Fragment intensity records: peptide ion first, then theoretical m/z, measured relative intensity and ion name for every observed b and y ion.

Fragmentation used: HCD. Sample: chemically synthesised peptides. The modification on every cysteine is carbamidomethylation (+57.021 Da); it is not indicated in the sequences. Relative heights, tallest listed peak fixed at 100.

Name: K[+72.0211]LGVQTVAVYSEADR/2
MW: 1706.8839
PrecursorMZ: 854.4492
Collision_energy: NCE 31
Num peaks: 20
175.119 100 y(1)
290.146 2 y(2)
314.207 88 b(2)
361.183 7 y(3)
371.229 61 b(3)
470.297 23 b(4)
490.226 3 y(4)
566.324 3 b(10)^2+
577.258 17 y(5)
598.356 12 b(5)
699.404 11 b(6)
740.321 30 y(6)
839.389 29 y(7)
910.427 83 y(8)
1009.495 29 y(9)
1110.543 59 y(10)
1238.601 54 y(11)
1337.670 2 y(12)
1394.691 100 y(13)
1507.775 82 y(14)

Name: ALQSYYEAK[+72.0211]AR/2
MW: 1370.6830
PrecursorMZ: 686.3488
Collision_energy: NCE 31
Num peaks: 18
175.119 74 y(1)
185.128 58 b(2)
246.156 15 y(2)
313.187 33 b(3)
400.219 19 b(4)
405.211 10 y(6)^2+
446.272 22 y(3)
517.309 65 y(4)
530.259 1 y(8)^2+
563.282 3 b(5)
594.288 6 y(9)^2+
646.352 42 y(5)
809.415 94 y(6)
855.388 1 b(7)
972.479 49 y(7)
1059.510 100 y(8)
1126.542 1 b(9)
1187.569 25 y(9)

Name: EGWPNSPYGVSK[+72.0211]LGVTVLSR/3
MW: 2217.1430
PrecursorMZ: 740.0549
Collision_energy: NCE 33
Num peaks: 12
175.119 35 y(1)
373.151 5 b(3)
375.235 7 y(3)
474.303 12 y(4)
575.351 36 y(5)
674.420 14 y(6)
731.441 100 y(7)
844.525 50 y(8)
1044.641 7 y(9)
1087.484 7 b(10)
1131.673 23 y(10)
1174.516 12 b(11)

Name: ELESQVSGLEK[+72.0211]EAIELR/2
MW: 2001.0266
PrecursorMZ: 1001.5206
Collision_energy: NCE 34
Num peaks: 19
175.119 22 y(1)
243.134 18 b(2)
288.203 25 y(2)
372.177 8 b(3)
417.246 17 y(3)
459.209 2 b(4)
530.330 10 y(4)
587.267 5 b(5)
601.367 19 y(5)
686.336 5 b(6)
730.409 13 y(6)
930.525 19 y(7)
1059.568 25 y(8)
1172.652 12 y(9)
1229.674 36 y(10)
1316.706 100 y(11)
1415.774 36 y(12)
1543.833 5 y(13)
1630.865 8 y(14)

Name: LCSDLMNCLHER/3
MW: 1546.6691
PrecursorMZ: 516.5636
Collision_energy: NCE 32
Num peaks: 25
175.119 49 y(1)
221.114 6 y(3)^2+
274.122 51 b(2)
277.656 1 y(4)^2+
304.162 44 y(2)
357.671 7 y(5)^2+
361.154 3 b(3)
414.693 25 y(6)^2+
441.220 73 y(3)
476.181 20 b(4)
480.213 37 y(7)^2+
536.755 31 y(8)^2+
554.305 37 y(4)
589.265 10 b(5)
594.268 24 y(9)^2+
637.784 45 y(10)^2+
714.335 52 y(5)
717.800 27 y(11)^2+
720.305 3 b(6)
828.378 100 y(6)
834.348 1 b(7)
959.419 61 y(7)
1072.503 18 y(8)
1187.530 11 y(9)
1274.562 4 y(10)

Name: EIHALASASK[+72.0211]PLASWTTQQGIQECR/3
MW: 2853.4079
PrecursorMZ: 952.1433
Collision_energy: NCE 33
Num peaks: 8
175.119 93 y(1)
226.119 39 b(4)^2+
380.193 100 b(3)
451.230 80 b(4)
564.314 61 b(5)
635.351 56 b(6)
722.383 64 b(7)
880.452 60 b(9)

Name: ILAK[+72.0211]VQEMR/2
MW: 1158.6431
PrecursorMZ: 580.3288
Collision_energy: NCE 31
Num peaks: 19
175.119 35 y(1)
227.175 56 b(2)
298.213 6 b(3)
306.159 19 y(2)
331.668 1 y(5)^2+
363.231 1 b(6)^2+
431.726 7 y(6)^2+
435.202 9 y(3)
467.245 7 y(7)^2+
493.273 1 b(8)^2+
498.329 5 b(4)
523.787 4 y(8)^2+
563.261 39 y(4)
597.397 1 b(5)
662.329 56 y(5)
854.498 1 b(7)
862.445 34 y(6)
933.482 100 y(7)
1046.566 14 y(8)

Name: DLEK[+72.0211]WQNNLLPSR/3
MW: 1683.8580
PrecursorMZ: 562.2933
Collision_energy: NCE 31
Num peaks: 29
131.579 1 y(2)^2+
175.119 16 y(1)
180.106 8 y(3)^2+
229.118 20 b(2)
236.648 2 y(4)^2+
262.151 7 y(2)
293.190 1 y(5)^2+
358.161 7 b(3)
359.204 100 y(3)
372.682 1 b(5)^2+
472.288 59 y(4)
493.733 1 b(7)^2+
550.754 3 b(8)^2+
558.277 13 b(4)
564.301 2 y(9)^2+
585.372 19 y(5)
607.296 1 b(9)^2+
663.838 1 b(10)^2+
664.359 1 y(10)^2+
699.415 7 y(6)
712.364 1 b(11)^2+
744.356 7 b(5)
785.423 1 y(12)^2+
813.458 10 y(7)
872.415 4 b(6)
941.516 2 y(8)
986.458 2 b(7)
1100.501 3 b(8)
1213.585 1 b(9)

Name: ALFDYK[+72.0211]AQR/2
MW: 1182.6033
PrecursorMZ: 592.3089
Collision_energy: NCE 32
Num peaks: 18
175.119 33 y(1)
185.128 70 b(2)
287.669 2 y(4)^2+
303.178 21 y(2)
332.197 5 b(3)
369.201 16 y(5)^2+
374.215 38 y(3)
447.224 5 b(4)
500.248 10 y(7)^2+
574.331 46 y(4)
610.287 1 b(5)
737.394 72 y(5)
810.403 1 b(6)
852.421 79 y(6)
881.440 1 b(7)
999.489 100 y(7)
1009.499 1 b(8)
1112.573 2 y(8)

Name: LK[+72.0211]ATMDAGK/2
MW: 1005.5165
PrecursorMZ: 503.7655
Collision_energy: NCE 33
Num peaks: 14
147.113 23 y(1)
204.134 17 y(2)
275.171 33 y(3)
314.207 29 b(2)
385.245 7 b(3)
390.198 16 y(4)
447.223 14 y(8)^2+
486.292 1 b(4)
521.239 12 y(5)
617.333 1 b(5)
622.286 31 y(6)
693.324 100 y(7)
732.360 1 b(6)
893.440 31 y(8)